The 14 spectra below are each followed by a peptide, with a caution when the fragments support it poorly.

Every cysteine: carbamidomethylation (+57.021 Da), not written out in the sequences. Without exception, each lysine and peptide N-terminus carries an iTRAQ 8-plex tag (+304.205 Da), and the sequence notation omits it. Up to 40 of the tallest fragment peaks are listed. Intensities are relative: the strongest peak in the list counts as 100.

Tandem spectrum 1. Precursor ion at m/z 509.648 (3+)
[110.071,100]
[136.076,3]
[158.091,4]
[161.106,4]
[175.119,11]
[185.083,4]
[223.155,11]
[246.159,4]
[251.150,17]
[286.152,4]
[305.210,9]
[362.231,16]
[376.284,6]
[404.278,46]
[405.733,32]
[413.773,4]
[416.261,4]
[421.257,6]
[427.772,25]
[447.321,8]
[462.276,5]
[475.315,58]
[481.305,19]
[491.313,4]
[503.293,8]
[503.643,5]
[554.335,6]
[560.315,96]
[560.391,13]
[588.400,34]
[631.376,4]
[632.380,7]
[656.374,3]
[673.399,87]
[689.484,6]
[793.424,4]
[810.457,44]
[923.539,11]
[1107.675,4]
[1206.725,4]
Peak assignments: -
Suggested sequence: unassigned
Measured neutral mass: 1525.922 Da

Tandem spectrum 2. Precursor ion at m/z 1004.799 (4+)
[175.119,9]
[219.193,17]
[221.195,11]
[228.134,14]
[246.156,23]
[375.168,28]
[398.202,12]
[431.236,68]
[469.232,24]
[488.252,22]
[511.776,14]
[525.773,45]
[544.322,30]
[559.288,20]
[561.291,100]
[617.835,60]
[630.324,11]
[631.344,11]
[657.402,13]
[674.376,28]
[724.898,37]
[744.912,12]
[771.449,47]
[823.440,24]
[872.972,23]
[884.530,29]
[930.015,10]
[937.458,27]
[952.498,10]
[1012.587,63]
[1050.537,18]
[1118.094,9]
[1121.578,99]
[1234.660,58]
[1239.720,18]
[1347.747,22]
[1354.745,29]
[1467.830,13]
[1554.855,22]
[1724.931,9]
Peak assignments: 175.119: y1 +R, 246.156: y2 +A, 431.236: y4 +GQ, 544.322: y5 +L, 657.402: y6 +L, 771.449: y7 +N, 884.530: y8 +L, 1012.587: y9 +Q, 1239.720: y11 +NI, 1354.745: y12 +D, 1467.830: y13 +L, 1554.855: y14 +S, 937.458: b5, 1050.537: b6 +I, 1121.578: b7 +A, 1234.660: b8 +I, 1347.747: b9 +L, 1118.094: y21-H2O++, 228.134: int(NI)
Suggested sequence: QM(ox)LEDIAILTGGTVITQDAGLSLDNIQLNLLGQAR as its M+1 isotope (prob. 95%)
Cleavages seen: 17 of 34
Species: Phaeodactylum tricornutum
Measured neutral mass: 4015.167 Da (M+1 peak)

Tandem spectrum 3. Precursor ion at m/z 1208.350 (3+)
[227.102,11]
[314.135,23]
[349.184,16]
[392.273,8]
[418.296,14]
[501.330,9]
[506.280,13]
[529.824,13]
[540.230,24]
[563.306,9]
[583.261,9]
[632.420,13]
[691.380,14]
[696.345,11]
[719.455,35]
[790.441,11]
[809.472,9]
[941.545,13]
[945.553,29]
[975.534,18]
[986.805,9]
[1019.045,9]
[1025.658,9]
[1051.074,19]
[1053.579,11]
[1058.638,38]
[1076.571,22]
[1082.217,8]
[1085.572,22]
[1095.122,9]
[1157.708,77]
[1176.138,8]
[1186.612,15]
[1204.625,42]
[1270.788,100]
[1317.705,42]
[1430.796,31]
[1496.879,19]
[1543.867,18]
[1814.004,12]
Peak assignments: 349.184: y3 +SSR, 563.306: y5 +TL, 691.380: y6 +Q, 790.441: y7 +V, 975.534: y9 +NA, 1076.571: y10 +T, 1204.625: y11 +Q, 1317.705: y12 +L, 1430.796: y13 +L, 1543.867: y14 +I, 418.296: b1 +L, 632.420: b3 +TL, 719.455: b4 +S, 945.553: b6 +PE, 1058.638: b7 +I, 1157.708: b8 +V, 1270.788: b9 +I, 1496.879: b11 +PE, 1186.612: y11-H2O, 501.330: b2-H2O, 227.102: int(PE), 314.135: int(SPE), 540.230: int(PEPTD)
Suggested sequence: LTLSPEIVIPEPTDPTAILLQTNAVQTLSSR as its M+1 isotope (prob. 99%)
Cleavages seen: 18 of 30
Species: Phaeodactylum tricornutum
Measured neutral mass: 3622.028 Da (M+1 peak)

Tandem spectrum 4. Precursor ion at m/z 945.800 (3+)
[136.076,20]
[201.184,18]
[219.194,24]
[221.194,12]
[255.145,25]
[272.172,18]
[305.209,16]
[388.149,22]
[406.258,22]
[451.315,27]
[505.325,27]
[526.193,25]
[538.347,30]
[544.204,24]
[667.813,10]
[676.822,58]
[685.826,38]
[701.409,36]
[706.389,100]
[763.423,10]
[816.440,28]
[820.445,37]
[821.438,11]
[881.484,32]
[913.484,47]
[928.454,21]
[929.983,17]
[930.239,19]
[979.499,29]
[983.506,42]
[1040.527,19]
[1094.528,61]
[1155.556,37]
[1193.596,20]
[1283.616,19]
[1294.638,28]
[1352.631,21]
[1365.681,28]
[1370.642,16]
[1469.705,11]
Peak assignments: 451.315: y1 +K, 538.347: y2 +S, 701.409: y3 +Y, 816.440: y4 +D, 979.499: y5 +Y, 1094.528: y6 +D, 1193.596: y7 +V, 1294.638: y8 +T, 1365.681: y9 +A, 406.258: b1 +T, 505.325: b2 +V, 763.423: b6, 820.445: b7 +G, 983.506: b8 +Y, 1040.527: b9 +G, 1155.556: b10 +D, 1283.616: b11 +Q, 1370.642: b12 +S, 1469.705: b13 +V, 1352.631: b12-H2O, 136.076: Imm-Y, 305.209: cleaved tag
Suggested sequence: TVGSGGGYGDQSVATVDYDYSK as its M+1 isotope (prob. 99%)
Cleavages seen: 18 of 21
Species: Phaeodactylum tricornutum
Measured neutral mass: 2834.378 Da (M+1 peak)

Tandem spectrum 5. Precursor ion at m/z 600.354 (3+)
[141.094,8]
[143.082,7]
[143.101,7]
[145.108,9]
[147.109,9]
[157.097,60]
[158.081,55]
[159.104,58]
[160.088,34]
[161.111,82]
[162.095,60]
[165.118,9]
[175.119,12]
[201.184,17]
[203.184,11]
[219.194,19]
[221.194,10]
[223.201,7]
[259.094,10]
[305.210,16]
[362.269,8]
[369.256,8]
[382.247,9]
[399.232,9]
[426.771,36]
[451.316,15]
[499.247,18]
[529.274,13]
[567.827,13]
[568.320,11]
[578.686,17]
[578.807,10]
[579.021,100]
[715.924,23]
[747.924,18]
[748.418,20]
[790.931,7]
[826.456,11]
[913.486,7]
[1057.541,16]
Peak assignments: -
Suggested sequence: no reliable match
Measured neutral mass: 1798.040 Da

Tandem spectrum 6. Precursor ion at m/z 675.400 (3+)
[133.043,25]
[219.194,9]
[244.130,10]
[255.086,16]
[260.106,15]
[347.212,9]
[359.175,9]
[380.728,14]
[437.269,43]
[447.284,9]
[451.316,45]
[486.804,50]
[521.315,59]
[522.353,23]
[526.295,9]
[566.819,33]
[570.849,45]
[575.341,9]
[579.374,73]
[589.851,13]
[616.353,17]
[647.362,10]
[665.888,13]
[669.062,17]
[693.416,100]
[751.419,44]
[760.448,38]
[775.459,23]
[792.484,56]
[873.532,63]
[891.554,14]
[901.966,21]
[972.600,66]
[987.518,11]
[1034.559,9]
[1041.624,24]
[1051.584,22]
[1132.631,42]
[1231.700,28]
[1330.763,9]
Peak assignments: 451.316: y1 +K, 522.353: y2 +A, 579.374: y3 +G, 693.416: y4 +N, 347.212: y4++, 792.484: y5 +V, 891.554: y6 +V, 1051.584: y7 +C, 526.295: y7++, 647.362: b3 +LND, 760.448: b4 +I, 873.532: b5 +L, 972.600: b6 +V, 1132.631: b7 +C, 1231.700: b8 +V, 1330.763: b9 +V, 775.459: y5-NH3, 1034.559: y7-NH3, 669.062: prec-H2O+++, 260.106: int(VC), 359.175: int(VCV), 133.043: Imm-C(cam)
Suggested sequence: LNDILVCVVNGAK as its M+1 isotope (prob. 99%)
Cleavages seen: 10 of 12
Species: Phaeodactylum tricornutum
Measured neutral mass: 2023.178 Da (M+1 peak)

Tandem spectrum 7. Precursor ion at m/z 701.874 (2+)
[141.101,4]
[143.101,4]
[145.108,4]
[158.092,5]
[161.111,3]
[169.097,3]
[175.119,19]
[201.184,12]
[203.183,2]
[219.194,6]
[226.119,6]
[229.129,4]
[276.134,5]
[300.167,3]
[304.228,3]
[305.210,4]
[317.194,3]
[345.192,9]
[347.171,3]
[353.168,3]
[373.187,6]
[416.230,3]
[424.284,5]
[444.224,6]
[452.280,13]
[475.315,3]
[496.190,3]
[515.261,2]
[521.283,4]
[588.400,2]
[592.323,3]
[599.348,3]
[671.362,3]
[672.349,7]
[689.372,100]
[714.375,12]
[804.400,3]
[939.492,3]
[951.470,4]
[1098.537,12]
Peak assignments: 175.119: y1 +R, 317.194: y3 +AA, 521.283: y5 +GF, 592.323: y6 +A, 689.372: y7 +P, 345.192: y7++, 804.400: y8 +D, 951.470: y9 +F, 452.280: b1 +F, 599.348: b2 +F, 714.375: b3 +D, 939.492: b6 +PAG, 158.092: y1-NH3, 229.129: y2-NH3, 300.167: y3-NH3, 672.349: y7-NH3, 424.284: a1, 141.101: int(PA-CO), 169.097: int(PA), 226.119: int(PAG), 276.134: int(AGF), 347.171: int(AGFA), 373.187: int(PAGF), 444.224: int(PAGFA), 515.261: int(PAGFAA), 305.210: cleaved tag
Suggested sequence: FFDPAGFAAR (prob. 99%)
Cleavages seen: 8 of 9
Species: Phaeodactylum tricornutum
Measured neutral mass: 1401.733 Da

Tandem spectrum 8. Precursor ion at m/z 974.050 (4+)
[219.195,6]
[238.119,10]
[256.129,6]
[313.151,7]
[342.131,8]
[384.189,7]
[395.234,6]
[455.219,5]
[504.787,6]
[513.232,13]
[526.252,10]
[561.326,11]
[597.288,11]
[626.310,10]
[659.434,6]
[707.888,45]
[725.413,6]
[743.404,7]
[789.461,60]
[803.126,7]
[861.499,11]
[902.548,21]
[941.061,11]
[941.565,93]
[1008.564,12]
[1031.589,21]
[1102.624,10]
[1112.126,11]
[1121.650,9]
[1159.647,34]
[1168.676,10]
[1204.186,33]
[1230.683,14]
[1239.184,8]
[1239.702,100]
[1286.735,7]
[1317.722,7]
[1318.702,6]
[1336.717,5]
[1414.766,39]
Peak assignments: 789.461: y6, 395.234: y6++, 902.548: y7 +L, 1031.589: y8 +E, 1102.624: y9 +A, 1159.647: y10 +G, 1230.683: y11 +A, 1317.722: y12 +S, 1414.766: y13 +P, 707.888: y13++, 743.404: y14++ +A, 659.434: b4, 861.499: b6 +SD, 1008.564: b7 +F, 1121.650: b8 +L, 941.565: b12++, 1112.126: b15++ +PED, 1168.676: b16++ +L, 1204.186: b17++ +A, 1239.702: b18++ +A, 238.119: int(APS-H2O), 256.129: int(APS), 313.151: int(PSAG), 342.131: int(PED), 384.189: int(PSAGA), 513.232: int(PSAGAE), 526.252: int(PEDLA), 597.288: int(PEDLAA)
Suggested sequence: GLAISDFLSQLKPEDLAAPSAGAELPYQLLR as its M+1 isotope (prob. 99%)
Cleavages seen: 16 of 30
Species: Phaeodactylum tricornutum
Measured neutral mass: 3892.171 Da (M+1 peak)

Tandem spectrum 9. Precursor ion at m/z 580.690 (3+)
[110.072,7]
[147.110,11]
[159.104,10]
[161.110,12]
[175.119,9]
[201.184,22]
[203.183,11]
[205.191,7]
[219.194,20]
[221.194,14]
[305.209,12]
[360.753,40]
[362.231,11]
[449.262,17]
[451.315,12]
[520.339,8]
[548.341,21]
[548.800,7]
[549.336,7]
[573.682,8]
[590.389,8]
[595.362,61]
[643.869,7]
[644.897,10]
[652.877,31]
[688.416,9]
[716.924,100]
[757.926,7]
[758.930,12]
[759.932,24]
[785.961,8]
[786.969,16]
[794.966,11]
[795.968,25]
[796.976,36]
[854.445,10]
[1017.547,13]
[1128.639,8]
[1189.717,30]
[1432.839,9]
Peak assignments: 451.315: y1 +K, 360.753: y3++ +IR, 1189.717: y8, 595.362: y8++, 644.897: y9++ +V, 688.416: y10++ +S, 362.231: b1 +G, 449.262: b2 +S, 1017.547: b8, 643.869: b10++ +IR, 590.389: y2-NH3, 520.339: a3, 573.682: prec-H2O+++, 305.209: cleaved tag
Suggested sequence: GSVPTAAEIRK as its M+3 isotope (prob. 99%)
Cleavages seen: 5 of 10
Species: Phaeodactylum tricornutum
Measured neutral mass: 1739.048 Da (M+3 peak)

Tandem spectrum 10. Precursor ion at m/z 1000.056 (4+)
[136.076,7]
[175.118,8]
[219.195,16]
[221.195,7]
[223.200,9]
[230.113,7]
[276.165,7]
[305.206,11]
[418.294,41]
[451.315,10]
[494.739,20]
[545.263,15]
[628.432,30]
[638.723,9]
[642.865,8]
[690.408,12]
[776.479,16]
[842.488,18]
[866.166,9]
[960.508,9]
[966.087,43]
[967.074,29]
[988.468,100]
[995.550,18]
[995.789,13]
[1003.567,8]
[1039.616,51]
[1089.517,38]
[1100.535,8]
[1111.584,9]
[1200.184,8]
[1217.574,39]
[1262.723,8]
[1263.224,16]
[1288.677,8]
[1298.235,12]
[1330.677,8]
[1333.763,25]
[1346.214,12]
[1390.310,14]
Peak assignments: 175.118: y1 +R, 276.165: y2 +T, 988.468: y8, 494.739: y8++, 1089.517: y9 +T, 545.263: y9++, 1217.574: y10 +Q, 1330.677: y11 +L, 418.294: b1 +L, 628.432: b3 +PI, 966.087: b12++, 1039.616: b13++ +F, 1262.723: b17++, 1298.235: b18++ +A, 1333.763: b19++ +A, 1390.310: b20++ +L, 995.550: prec-NH3++++, 230.113: int(QT), 136.076: Imm-Y, 1263.224: b17++ 13C
Suggested sequence: LPIPSLEETITKFPSYVAALQTPEQQTETR as its M+1 isotope (prob. 90%)
Cleavages seen: 12 of 29
Species: Phaeodactylum tricornutum
Measured neutral mass: 3996.195 Da (M+1 peak)

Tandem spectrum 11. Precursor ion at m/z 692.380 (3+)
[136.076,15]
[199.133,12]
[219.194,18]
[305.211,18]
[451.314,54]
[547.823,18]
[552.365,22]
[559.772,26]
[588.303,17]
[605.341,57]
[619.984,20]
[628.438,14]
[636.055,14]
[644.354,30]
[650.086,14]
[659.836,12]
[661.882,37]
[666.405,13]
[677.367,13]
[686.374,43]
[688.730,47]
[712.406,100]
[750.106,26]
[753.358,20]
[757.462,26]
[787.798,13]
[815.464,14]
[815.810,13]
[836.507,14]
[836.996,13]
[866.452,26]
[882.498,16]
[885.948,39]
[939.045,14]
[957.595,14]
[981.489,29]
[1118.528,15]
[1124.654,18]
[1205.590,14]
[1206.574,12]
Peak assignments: 753.358: y5, 866.452: y6 +L, 981.489: y7 +D, 1118.528: y8 +H, 559.772: y8++, 1205.590: y9 +S, 659.836: y10++ +I, 628.438: b3 +PIL, 757.462: b4 +E, 957.595: b6 +IS, 547.823: b7++ +H, 605.341: b8++ +D, 661.882: b9++ +L, 686.374: prec-H2O+++, 136.076: Imm-Y, 305.211: cleaved tag
Suggested sequence: PILEISHDLWTQYR (prob. 99%)
Cleavages seen: 7 of 13
Species: Phaeodactylum tricornutum
Measured neutral mass: 2074.118 Da

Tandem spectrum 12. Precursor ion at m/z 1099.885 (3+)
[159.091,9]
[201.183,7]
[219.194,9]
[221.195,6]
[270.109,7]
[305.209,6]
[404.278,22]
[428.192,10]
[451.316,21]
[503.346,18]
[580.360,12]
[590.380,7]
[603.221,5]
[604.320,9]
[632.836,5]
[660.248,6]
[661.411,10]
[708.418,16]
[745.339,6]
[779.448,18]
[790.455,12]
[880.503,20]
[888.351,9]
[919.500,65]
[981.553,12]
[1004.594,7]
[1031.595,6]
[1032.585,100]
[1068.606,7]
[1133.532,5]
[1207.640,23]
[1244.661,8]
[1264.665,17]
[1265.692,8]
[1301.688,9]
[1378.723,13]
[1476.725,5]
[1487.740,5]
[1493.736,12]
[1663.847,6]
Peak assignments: 451.316: y1 +K, 580.360: y2 +Q(deam), 708.418: y3 +Q, 779.448: y4 +A, 880.503: y5 +T, 981.553: y6 +T, 1207.640: y8 +PE, 604.320: y8++, 1264.665: y9 +G, 632.836: y9++, 1378.723: y10 +N, 1493.736: y11 +D, 1663.847: y13 +GL, 1133.532: y18++, 404.278: b1 +V, 503.346: b2 +V, 590.380: b3 +S, 661.411: b4 +A, 790.455: b5 +E, 919.500: b6 +E, 1032.585: b7 +I, 1244.661: b9 +PD, 1301.688: b10 +G, 1476.725: y11-NH3, 1004.594: a7, 270.109: int(PDG), 603.221: int(PDGWM(ox)), 159.091: Imm-W, 305.209: cleaved tag
Suggested sequence: VVSAEEIPDGWM(ox)GLDNGPETTAQQ(deam)K (prob. 90%); or VVSAEEIPDGW(ox)MGLDNGPETTAQQ(deam)K (prob. 5%)
These differ only in where the modification sits.
Cleavages seen: 20 of 24
Species: Phaeodactylum tricornutum
Measured neutral mass: 3296.633 Da

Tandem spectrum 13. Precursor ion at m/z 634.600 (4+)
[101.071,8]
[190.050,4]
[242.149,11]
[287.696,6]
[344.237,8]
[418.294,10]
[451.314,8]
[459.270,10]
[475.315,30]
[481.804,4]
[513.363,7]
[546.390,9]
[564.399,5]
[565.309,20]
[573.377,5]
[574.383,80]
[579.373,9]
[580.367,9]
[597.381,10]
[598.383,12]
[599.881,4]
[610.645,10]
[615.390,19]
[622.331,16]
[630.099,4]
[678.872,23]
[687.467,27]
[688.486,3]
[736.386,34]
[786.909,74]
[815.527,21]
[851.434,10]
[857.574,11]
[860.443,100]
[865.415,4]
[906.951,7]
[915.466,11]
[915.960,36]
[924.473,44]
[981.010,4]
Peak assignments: 565.309: y9++, 622.331: y10++ +N, 678.872: y11++ +L, 736.386: y12++ +D, 786.909: y13++ +T, 860.443: y14++ +F, 924.473: y15++ +Q, 981.010: y16++ +I, 418.294: b1 +L, 475.315: b2 +G, 574.383: b3 +V, 687.467: b4 +I, 815.527: b5 +Q, 851.434: y14-H2O++, 915.466: y15-H2O++, 915.960: y15-NH3++, 546.390: a3, 630.099: prec-NH3++++, 242.149: int(IQ), 101.071: Imm-Q
Suggested sequence: LGVIQFTDLNPDLTPFQRR as its M+1 isotope (prob. 99%)
Cleavages seen: 10 of 18
Species: Phaeodactylum tricornutum
Measured neutral mass: 2534.371 Da (M+1 peak)

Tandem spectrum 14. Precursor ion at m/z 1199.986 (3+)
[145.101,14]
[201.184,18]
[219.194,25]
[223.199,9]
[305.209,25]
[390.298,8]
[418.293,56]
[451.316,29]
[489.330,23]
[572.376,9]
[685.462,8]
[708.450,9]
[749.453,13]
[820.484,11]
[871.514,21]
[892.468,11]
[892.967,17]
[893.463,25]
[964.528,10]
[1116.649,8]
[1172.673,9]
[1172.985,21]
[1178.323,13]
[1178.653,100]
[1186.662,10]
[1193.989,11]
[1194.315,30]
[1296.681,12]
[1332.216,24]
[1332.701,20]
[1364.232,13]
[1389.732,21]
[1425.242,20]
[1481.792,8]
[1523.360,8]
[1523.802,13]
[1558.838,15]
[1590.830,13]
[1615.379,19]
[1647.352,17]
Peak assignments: -
Suggested sequence: no confident match
Measured neutral mass: 3596.936 Da

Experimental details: This one is from Phaeodactylum tricornutum. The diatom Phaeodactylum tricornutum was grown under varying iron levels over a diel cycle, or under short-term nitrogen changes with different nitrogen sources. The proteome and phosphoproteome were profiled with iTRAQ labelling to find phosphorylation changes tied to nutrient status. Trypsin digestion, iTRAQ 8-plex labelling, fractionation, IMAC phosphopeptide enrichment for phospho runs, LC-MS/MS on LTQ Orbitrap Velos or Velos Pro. Proteins were cut into peptides with trypsin. Instrument of acquisition: LTQ Orbitrap Velos.